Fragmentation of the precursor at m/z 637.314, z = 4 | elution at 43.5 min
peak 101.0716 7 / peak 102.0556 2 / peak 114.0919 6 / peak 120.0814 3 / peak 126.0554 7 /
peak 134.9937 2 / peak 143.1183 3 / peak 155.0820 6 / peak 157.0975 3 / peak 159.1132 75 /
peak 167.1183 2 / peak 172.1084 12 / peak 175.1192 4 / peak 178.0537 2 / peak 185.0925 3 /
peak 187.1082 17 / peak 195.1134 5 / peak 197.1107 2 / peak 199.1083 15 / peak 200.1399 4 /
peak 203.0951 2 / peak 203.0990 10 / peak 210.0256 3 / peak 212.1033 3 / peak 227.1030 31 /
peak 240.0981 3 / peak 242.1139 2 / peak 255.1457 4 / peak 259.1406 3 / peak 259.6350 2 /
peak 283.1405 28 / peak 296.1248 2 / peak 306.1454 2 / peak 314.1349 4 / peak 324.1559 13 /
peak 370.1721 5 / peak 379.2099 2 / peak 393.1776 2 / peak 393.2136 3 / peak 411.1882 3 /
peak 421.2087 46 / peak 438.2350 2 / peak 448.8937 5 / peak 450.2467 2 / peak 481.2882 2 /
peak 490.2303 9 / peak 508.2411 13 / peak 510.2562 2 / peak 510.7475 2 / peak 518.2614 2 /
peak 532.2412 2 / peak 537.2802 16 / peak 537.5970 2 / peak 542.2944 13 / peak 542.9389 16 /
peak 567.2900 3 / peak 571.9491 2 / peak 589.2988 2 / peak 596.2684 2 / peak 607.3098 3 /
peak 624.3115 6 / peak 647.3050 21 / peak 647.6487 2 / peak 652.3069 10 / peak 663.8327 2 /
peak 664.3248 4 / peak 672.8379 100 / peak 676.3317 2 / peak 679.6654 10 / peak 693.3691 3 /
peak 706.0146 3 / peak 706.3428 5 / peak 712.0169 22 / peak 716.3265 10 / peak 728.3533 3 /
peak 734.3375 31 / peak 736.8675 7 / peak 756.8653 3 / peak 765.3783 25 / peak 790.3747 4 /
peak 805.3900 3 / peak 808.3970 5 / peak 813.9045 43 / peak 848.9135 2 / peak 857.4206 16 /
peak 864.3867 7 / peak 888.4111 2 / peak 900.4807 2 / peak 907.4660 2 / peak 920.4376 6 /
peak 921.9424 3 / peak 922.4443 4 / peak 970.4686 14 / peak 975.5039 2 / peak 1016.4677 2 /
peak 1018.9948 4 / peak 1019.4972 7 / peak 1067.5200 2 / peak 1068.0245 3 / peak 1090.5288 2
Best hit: SVPEPPPESPGQPNLRPDDSAFGR [0.99]
Modified residues: none | Calculated monoisotopic mass: 2545.2197 Da | Cleavages seen: 19 of 23 | Protein match: Prickle planar cell polarity protein 3 (PRICKLE3, O43900) | Neutral mass: 2545.227 Da
Fragment matches: y(1) at 175.1192, y(3) at 379.2099, y(4) at 450.2467, y(5) at 537.2802, y(6) at 652.3069, y(8) at 864.3867, y(9)^2+ at 510.7475, y(10)^2+ at 567.2900, y(11)^2+ at 624.3115, y(12)^2+ at 672.8379, y(12)^3+ at 448.8937, y(13)^2+ at 736.8675, y(14)^2+ at 765.3783, y(15)^2+ at 813.9045, y(15)^3+ at 542.9389, y(16)^2+ at 857.4206, y(16)^3+ at 571.9491, y(17)^2+ at 921.9424, y(18)^2+ at 970.4686, y(19)^2+ at 1018.9948, y(19)^3+ at 679.6654, y(20)^2+ at 1067.5200, y(20)^3+ at 712.0169, b(2) at 187.1082, b(5) at 510.2562, b(6) at 607.3098, b(9) at 920.4376, y(12)-H2O^2+ at 663.8327, y(12)-NH3^2+ at 664.3248, y(13)-NH3^2+ at 728.3533, y(14)-NH3^2+ at 756.8653, y(15)-NH3^2+ at 805.3900, y(16)-NH3^2+ at 848.9135, b(6)-H2O at 589.2988, a(2) at 159.1132, PG internal at 155.0820, SP-CO internal at 157.0975, PP-CO internal at 167.1183, SP internal at 185.0925, PP internal at 195.1134, PE-CO internal at 199.1083, PN internal at 212.1033, PE internal at 227.1030, SPG internal at 242.1139, PGQ internal at 283.1405, PES-H2O internal at 296.1248, SAF internal at 306.1454, PES internal at 314.1349, PEP internal at 324.1559, SPGQ internal at 370.1721, PPES internal at 411.1882, PEPP internal at 421.2087, PNLR internal at 481.2882, PPPES internal at 508.2411, PEPPP internal at 518.2614, PESPGQ internal at 596.2684, PEPPPE internal at 647.3050, PNLRPD internal at 693.3691, Q immonium at 101.0716, E immonium at 102.0556, F immonium at 120.0814, y(17)^2+ 13C at 922.4443, y(19)^2+ 13C at 1019.4972, y(20)^2+ 13C at 1068.0245

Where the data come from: The sample is from Homo sapiens. The peptides come from proteins digested with trypsin. The technique used to fragment the peptides was HCD.